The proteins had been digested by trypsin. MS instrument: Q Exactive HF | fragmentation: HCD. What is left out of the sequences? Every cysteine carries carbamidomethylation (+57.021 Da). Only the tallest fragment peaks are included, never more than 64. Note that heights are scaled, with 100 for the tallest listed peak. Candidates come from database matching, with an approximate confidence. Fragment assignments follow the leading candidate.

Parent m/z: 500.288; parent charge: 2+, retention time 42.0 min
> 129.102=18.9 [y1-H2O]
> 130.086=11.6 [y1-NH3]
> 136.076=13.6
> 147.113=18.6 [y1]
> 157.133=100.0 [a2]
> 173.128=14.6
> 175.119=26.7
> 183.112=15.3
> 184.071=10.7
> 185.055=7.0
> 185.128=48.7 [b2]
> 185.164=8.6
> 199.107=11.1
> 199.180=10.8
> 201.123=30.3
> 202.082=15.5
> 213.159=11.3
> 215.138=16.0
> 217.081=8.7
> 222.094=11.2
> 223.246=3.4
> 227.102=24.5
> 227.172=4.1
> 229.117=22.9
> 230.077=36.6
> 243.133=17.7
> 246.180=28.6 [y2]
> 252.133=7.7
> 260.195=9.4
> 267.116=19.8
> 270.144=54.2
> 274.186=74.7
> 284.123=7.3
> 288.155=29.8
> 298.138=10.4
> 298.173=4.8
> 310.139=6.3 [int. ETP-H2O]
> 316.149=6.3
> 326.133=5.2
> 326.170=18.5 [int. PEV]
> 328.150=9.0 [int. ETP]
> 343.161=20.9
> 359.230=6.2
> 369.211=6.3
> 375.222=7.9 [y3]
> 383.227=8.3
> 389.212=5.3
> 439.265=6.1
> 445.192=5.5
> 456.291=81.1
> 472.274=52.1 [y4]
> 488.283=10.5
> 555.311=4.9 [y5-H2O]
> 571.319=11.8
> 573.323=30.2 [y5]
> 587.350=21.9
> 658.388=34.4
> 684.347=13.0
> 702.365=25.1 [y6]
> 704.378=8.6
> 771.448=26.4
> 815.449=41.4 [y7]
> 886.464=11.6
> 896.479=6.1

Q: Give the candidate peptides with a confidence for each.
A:
1. ALLETPEVK, 99%

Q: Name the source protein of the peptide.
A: Coiled-coil domain-containing protein 13 (Ccdc13, D3YV10), residues 200 to 208.

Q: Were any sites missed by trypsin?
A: None present.

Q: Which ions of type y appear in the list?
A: y1, y2, y3, y4, y5, y6 and y7.